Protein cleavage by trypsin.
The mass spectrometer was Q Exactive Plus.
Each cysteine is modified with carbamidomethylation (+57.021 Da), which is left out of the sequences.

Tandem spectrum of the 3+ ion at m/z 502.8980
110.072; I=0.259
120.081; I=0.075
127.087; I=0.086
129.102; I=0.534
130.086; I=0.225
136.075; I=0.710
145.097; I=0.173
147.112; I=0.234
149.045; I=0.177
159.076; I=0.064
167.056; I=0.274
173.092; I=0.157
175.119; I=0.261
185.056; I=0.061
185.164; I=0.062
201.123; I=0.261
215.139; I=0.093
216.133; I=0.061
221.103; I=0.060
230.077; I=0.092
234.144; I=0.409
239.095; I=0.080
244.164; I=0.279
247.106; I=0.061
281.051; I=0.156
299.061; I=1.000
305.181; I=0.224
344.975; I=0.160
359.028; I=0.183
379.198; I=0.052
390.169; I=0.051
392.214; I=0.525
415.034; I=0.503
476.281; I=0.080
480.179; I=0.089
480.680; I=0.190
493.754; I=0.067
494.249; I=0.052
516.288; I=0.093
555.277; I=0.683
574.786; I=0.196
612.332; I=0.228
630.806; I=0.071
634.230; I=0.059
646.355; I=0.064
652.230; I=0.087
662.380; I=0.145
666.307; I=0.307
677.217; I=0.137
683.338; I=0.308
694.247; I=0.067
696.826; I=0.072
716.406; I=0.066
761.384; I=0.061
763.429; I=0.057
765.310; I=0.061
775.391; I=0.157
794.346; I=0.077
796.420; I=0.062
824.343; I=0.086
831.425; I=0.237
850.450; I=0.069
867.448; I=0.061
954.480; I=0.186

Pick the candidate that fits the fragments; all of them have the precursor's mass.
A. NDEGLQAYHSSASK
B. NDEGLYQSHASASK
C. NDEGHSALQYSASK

Answer: C

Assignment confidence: 99%
Annotation: 110.07: immonium H | 129.10: y1-H2O | 130.09: y1-NH3 | 136.08: immonium Y | 147.11: y1 | 159.08: internal SA | 216.13: y2-H2O | 230.08: b2 | 234.14: y2 | 305.18: y3 | 392.21: y4 | 555.28: y5 | 574.79: y11++ | 666.31: y6-NH3 | 683.34: y6 | 694.25: b7-NH3 | 696.83: y13++ | 796.42: y7 | 824.34: b8 | 867.45: y8 | 954.48: y9